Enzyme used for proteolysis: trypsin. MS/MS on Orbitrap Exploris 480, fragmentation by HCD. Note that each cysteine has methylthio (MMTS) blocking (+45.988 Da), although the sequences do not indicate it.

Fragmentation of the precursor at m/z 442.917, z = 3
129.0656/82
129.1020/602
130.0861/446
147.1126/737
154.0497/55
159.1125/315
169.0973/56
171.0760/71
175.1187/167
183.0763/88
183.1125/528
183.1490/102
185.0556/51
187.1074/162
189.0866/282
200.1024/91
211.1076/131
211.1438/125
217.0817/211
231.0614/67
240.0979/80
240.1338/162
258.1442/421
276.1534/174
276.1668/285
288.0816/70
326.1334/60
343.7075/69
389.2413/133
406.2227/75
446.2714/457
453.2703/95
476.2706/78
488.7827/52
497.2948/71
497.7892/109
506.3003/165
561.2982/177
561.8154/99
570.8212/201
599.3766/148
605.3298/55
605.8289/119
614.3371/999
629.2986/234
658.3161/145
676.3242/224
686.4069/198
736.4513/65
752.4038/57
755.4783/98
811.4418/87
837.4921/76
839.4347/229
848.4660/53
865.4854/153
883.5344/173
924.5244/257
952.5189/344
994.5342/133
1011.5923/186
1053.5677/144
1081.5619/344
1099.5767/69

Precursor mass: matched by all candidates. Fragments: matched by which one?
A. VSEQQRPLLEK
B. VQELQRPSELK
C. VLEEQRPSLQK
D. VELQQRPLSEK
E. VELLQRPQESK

Answer: A, VSEQQRPLLEK.

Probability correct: 0.99
Marked peaks: y1-18 (129.10), y1-17 (130.09), y1 (147.11), a2 (159.11), b2-18 (169.10), int. PL-28 (183.15), b2 (187.11), int. SE-28 (189.09), int. PL (211.14), int. SE (217.08), y2-18 (258.14), y2 (276.15), y3 (389.24), int. PLLE (453.27), y8-18^2+ (497.29), y8-17^2+ (497.79), y8^2+ (506.30), y9-18^2+ (561.82), y9^2+ (570.82), y5 (599.38), y10-18^2+ (605.33), y10-17^2+ (605.83), y10^2+ (614.34), y6 (755.48), y7 (883.53), y8 (1011.59)